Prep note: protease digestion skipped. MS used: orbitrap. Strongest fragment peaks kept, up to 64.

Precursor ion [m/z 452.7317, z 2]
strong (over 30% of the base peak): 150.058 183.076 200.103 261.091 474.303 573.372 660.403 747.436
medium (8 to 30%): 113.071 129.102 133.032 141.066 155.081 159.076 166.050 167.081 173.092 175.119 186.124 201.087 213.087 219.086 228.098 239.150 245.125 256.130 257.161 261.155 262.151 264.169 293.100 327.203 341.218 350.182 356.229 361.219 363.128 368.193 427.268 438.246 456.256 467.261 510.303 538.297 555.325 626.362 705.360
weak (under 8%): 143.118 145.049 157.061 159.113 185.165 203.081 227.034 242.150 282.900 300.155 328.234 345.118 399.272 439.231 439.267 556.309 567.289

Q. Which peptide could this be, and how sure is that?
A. AQGKAVAEM, probability 0.99

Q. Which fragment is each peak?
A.
  150.058 y(1)
  183.076 b(2)-NH3
  200.103 b(2)
  242.150 int AVA
  257.161 int GKA
  261.091 y(2)-H2O
  300.155 int VAE
  356.229 int GKAV
  368.193 b(4)-NH3
  438.246 b(5)-H2O
  439.231 b(5)-NH3
  456.256 b(5)
  538.297 b(6)-NH3
  555.325 b(6)
  626.362 b(7)
  705.360 y(7)
Likely also present: GTSSVIVSR (2+), giving b(2) 159.076, y(1) 175.119, y(2) 262.151, y(3) 361.219, y(4) 474.303, y(5) 573.372, y(6) 660.403, y(7) 747.436